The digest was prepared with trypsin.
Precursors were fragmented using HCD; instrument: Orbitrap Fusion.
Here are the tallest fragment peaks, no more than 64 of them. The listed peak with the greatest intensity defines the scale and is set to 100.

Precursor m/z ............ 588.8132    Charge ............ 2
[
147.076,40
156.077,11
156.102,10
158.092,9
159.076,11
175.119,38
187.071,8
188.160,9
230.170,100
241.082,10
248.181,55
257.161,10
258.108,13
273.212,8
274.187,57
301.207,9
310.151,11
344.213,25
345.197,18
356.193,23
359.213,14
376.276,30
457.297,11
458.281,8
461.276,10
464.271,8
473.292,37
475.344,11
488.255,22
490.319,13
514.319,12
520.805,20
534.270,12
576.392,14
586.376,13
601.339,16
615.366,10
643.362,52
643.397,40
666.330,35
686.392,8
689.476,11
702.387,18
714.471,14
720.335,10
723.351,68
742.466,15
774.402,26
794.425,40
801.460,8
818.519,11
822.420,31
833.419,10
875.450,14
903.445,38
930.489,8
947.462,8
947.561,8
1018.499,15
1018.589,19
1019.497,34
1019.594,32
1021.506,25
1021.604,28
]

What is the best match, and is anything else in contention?
[TMT6plex]-NLGEMEVR
Confidence in the match: 0.99

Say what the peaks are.
- 158.092: y1-NH3
- 175.119: y1
- 230.170: tag ion
- 257.161: y2-NH3
- 274.187: y2
- 344.213: b1
- 457.297: b2
- 514.319: b3
- 534.270: y4
- 615.366: a4
- 643.362: b4
- 720.335: y6
- 774.402: b5
- 833.419: y7
- 875.450: a6
- 903.445: b6

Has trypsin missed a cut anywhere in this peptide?
The peptide contains none.

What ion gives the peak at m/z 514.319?
m/z 514.319 corresponds to b3, i.e. the first 3 residues (NLG), charge 1+.

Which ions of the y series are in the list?
y1, y2, y4, y6 and y7.